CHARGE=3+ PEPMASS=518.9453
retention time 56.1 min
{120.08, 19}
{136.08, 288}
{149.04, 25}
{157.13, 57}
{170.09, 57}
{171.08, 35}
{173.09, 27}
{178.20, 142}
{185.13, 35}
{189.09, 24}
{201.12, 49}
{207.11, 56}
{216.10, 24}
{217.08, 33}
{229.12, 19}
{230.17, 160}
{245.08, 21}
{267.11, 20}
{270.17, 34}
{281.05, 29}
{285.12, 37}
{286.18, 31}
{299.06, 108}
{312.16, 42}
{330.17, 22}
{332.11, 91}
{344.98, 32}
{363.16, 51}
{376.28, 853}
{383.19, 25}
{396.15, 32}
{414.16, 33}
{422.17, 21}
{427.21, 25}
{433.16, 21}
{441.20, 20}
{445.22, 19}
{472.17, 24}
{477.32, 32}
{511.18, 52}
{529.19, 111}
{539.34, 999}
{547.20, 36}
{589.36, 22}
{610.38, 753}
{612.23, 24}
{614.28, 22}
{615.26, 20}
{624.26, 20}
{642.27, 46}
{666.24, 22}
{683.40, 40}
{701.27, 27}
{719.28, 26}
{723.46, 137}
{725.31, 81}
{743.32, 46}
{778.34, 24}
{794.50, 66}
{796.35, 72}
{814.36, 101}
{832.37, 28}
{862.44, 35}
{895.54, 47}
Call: GGTSEDITALAYK(tmt), very high
Modifications: a TMT 6/10/11-plex tag on K13
Molecular formula: C65[13C]4H112N15[15N]O24
Explained intensity: 78%
Backbone bonds with an ion: 8 of 12
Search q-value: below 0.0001
Protein's organism: Mus musculus
Precursor neutral mass: 1553.814 Da
Order not fixed by the main ion series: G1-T3, S4-D6
Peaks accounted for:
mz,ion
376.28,y1
539.34,y2
270.17,y2²⁺
610.38,y3
723.46,y4
794.50,y5
895.54,y6
216.10,b3
547.20,b6
832.37,b9
285.12,b4-H2O
414.16,b5-H2O
529.19,b6-H2O
642.27,b7-H2O
743.32,b8-H2O
814.36,b9-H2O
157.13,internal AL-CO
171.08,internal TS-H2O
173.09,internal TA
185.13,internal AL
189.09,internal TS
201.12,internal DI-CO
217.08,internal SE
229.12,internal DI
245.08,internal ED
286.18,internal ITA
312.16,internal DIT-H2O
330.17,internal DIT
332.11,internal SED
433.16,internal TSED
136.08,Y immonium
230.17,whole tag

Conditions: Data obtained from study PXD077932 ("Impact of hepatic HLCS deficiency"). Organism: Mus musculus. Liver lysed in 8 M urea/TEAB, digested with LysC and trypsin, TMT 10-plex labelled, basic pH reverse-phase fractionation into 24 fractions, each run 2 h on Easy nLC 1200 with Orbitrap Fusion Lumos, HCD MS2. Sample conditions: run type: fraction series; material: liver; genotype: Hlcs floxed; time: 24 h fasted; tmt mix: eGFP-injected control and iCre-injected Hlcs liver knockout; fraction: 20. The protease used was trypsin. The instrument was Orbitrap Fusion Lumos, and the fragmentation method was HCD.